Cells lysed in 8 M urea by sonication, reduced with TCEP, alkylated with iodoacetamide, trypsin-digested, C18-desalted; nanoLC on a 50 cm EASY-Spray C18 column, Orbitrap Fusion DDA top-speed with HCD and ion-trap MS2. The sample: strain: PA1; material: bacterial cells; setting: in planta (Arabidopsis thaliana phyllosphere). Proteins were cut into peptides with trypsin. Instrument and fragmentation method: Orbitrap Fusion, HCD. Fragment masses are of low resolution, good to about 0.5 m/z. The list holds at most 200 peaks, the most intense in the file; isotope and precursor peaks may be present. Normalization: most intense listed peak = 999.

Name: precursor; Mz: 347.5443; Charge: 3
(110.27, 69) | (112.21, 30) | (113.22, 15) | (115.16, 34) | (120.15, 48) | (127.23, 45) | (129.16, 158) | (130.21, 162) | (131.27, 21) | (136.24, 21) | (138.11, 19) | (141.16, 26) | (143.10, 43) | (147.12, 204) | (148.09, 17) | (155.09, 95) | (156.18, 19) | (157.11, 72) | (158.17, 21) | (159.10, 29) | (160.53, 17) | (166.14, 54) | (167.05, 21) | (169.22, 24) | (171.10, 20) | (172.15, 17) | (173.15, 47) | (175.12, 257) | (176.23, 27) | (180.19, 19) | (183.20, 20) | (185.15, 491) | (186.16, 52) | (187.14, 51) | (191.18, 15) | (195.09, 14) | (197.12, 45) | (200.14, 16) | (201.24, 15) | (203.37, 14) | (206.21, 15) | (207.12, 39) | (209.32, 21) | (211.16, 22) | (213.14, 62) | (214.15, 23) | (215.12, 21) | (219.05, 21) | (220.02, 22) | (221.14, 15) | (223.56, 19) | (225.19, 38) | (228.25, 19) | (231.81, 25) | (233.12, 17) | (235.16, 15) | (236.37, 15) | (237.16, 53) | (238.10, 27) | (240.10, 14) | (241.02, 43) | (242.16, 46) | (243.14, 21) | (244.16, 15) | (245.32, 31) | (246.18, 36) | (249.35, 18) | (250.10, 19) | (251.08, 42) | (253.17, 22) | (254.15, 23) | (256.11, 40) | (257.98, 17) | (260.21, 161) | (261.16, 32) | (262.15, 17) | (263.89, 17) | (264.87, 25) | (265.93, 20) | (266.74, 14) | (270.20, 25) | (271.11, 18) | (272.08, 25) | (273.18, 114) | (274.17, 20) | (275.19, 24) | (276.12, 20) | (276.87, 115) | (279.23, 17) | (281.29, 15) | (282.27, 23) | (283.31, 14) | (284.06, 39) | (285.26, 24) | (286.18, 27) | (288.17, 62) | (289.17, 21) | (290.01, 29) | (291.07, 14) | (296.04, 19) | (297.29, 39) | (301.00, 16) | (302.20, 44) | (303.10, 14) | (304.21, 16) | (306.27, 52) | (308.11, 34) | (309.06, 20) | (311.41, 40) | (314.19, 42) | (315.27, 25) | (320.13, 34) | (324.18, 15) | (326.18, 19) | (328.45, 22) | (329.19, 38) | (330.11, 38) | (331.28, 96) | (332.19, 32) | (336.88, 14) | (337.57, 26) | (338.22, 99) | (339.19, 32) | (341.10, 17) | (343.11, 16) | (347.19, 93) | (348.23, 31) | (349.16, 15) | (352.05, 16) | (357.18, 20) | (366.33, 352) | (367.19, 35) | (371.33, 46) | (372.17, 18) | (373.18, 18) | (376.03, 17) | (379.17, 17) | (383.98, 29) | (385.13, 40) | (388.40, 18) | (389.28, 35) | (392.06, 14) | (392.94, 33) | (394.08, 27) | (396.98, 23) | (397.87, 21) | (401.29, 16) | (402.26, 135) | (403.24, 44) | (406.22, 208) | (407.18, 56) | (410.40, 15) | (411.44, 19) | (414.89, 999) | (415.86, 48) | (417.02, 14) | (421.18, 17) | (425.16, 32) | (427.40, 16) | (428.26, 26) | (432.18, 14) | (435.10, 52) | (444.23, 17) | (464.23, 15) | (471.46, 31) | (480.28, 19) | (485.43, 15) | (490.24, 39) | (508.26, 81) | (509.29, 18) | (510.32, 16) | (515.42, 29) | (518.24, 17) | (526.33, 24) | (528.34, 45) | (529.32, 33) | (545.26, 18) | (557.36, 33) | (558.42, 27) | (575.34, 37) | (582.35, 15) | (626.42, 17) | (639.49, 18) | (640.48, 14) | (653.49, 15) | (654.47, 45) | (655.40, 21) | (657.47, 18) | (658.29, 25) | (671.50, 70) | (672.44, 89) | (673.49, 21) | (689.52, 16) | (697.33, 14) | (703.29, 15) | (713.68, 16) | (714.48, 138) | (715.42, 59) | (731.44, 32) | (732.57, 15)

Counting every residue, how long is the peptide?
It has 9 residues.

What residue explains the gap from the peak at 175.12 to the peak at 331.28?
Subtraction gives 156.16, which matches the residue mass of arginine (R) (156.10).

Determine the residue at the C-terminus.
R, arginine.

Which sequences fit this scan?
VIPGETLRR 98%

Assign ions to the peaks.
y7++ 414.89 | a2 185.15 | y6++ 366.33 | y1 175.12 | y6-NH3 714.48 | y7+++ 276.87 | y4++ 273.18 | y2 331.28 | b2 213.14 | y6-NH3 M+1 715.42 | y6 731.44 | y6 M+1 732.57